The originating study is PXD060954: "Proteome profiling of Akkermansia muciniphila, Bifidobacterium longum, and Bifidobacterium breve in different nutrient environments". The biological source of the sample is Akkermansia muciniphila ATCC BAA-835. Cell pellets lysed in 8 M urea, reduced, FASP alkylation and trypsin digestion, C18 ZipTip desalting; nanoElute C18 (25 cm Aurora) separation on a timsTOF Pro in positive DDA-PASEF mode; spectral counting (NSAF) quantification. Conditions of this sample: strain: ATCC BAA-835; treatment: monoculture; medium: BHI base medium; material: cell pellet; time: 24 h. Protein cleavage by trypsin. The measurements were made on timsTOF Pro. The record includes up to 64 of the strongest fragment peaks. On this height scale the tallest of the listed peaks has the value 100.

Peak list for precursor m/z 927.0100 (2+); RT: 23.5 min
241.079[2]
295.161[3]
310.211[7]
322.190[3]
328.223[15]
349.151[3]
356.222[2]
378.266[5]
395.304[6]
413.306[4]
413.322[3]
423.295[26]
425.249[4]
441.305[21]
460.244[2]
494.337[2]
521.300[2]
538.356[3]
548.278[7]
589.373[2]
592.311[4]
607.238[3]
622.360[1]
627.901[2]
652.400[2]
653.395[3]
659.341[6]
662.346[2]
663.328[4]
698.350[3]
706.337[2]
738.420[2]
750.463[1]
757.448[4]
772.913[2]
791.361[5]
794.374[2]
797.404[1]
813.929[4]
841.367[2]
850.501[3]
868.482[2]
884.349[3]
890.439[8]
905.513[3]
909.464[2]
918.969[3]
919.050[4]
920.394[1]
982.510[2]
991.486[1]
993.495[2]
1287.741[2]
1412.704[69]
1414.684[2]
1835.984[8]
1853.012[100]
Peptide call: LLTIPNPITVENPEFR, 99%
Chemical formula: C85H137N21O25
Calculated monoisotopic mass: 1852.0094 Da
Error: -2.2 ppm
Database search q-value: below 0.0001
Source protein: Glycosyl transferase group 1 (Amuc_2090, B2UPM1)
Residues: 190-205
Species: Akkermansia muciniphila
Peak labels: y2 (322.190); y4 (548.278); y6 (791.361); y7 (890.439); y8 (991.486); y12 (1412.704); y14²⁺ (813.929); b3 (328.223); b4 (441.305); b5 (538.356); b6 (652.400); y10-H2O²⁺ (592.311); y12-NH3²⁺ (698.350); b3-H2O (310.211); b4-H2O (423.295); b12-H2O (1287.741); precursor (1853.012)